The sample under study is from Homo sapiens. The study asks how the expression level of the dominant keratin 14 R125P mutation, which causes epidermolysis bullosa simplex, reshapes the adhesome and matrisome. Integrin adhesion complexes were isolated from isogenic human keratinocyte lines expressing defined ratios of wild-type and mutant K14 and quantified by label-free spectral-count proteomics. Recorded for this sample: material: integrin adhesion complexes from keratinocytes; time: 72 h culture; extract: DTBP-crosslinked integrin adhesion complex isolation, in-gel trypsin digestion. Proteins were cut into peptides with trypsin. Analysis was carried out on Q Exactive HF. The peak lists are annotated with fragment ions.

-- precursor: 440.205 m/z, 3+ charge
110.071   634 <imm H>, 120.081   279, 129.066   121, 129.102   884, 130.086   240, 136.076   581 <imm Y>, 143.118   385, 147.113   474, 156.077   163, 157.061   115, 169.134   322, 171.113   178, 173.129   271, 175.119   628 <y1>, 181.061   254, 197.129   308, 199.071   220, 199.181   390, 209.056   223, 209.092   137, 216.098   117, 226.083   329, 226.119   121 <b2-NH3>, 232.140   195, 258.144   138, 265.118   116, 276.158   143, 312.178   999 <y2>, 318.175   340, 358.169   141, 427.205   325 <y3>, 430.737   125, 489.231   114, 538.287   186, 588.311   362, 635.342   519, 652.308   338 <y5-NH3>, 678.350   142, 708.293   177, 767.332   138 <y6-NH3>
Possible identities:
1) NKYEDEIN[Deamidated]HR, 40%
2) something else, 60%